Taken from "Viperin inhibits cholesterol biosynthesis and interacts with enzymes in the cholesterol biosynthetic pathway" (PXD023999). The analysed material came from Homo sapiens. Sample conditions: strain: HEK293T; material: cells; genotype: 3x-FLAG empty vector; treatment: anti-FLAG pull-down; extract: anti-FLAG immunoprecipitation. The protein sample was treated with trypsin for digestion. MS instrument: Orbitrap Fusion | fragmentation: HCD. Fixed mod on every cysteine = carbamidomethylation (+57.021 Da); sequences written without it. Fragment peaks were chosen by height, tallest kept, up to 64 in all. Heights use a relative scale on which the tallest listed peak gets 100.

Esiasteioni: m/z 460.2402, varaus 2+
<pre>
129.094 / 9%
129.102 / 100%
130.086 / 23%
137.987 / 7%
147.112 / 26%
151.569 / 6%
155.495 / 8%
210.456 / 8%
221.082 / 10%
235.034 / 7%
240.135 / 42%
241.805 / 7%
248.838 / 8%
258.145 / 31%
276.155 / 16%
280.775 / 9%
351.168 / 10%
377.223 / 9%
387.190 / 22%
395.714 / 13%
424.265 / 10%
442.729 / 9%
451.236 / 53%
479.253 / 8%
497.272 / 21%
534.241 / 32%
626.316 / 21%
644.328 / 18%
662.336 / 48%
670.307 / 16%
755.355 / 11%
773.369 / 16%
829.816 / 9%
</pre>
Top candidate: EKKEEEK 65% / EKEKEEK 10%
Neutral mass: 918.466 Da
Peak annotations, taking the likeliest candidate: {"147.112": "y1", "276.155": "y2", "534.241": "y4", "662.336": "y5", "395.714": "y6++", "258.145": "b2", "644.328": "b5", "773.369": "b6", "387.190": "b6++", "129.102": "y1-H2O", "130.086": "y1-NH3", "240.135": "b2-H2O", "497.272": "b4-H2O", "626.316": "b5-H2O", "755.355": "b6-H2O", "451.236": "prec-H2O++"}